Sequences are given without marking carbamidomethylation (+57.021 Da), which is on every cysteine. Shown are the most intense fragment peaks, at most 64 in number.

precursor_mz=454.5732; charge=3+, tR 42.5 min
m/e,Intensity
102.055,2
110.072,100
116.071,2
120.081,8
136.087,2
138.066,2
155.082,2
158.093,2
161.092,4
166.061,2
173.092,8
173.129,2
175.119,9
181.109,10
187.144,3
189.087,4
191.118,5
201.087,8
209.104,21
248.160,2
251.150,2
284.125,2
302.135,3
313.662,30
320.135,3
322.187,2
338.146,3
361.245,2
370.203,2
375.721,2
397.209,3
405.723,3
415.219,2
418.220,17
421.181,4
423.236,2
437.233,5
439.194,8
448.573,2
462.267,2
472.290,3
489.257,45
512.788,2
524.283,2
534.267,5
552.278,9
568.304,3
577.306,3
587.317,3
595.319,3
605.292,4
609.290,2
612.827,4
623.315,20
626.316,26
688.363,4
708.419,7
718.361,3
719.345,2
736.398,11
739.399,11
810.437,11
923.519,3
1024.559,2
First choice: HAETIALHAGWR
Estimated confidence: tentative
Could also be: HAETLALHAGWR (doubtful)
The I/L forms fit the peaks equally well.
Peak identities (best match): y1 (175.119); y3 (418.220); y4 (489.257); y5 (626.316); y5 2+ (313.662); y6 (739.399); y6 2+ (370.203); y7 (810.437); y7 2+ (405.723); y8 (923.519); y8 2+ (462.267); y9 2+ (512.788); y10 2+ (577.306); y11 2+ (612.827); b2 (209.104); b3 (338.146); b4 (439.194); b5 (552.278); b6 (623.315); b7 (736.398); b8 2+ (437.233); y1-NH3 (158.093); y5-NH3 (609.290); y7-NH3 2+ (397.209); y10-H2O 2+ (568.304); b3-H2O (320.135); b4-H2O (421.181); b5-H2O (534.267); a2 (181.109); a5 (524.283); a6 (595.319); precursor-H2O 3+ (448.573); internal AE-CO (173.092); internal AE (201.087); internal LH (251.150); internal AET-H2O (284.125); internal AET (302.135); internal ALH (322.187); internal AETI (415.219); immonium E (102.055); immonium H (110.072)

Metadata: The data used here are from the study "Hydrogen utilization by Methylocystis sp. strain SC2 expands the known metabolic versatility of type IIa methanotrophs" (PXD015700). Species sampled: Methylocystis hydrogenophila. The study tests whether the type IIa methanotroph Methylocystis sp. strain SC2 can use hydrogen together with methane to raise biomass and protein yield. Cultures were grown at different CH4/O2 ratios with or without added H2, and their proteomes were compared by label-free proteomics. Conditions of this sample: strain: SC2; material: cells. Proteins were cut into peptides with trypsin. Instrument used: Q Exactive.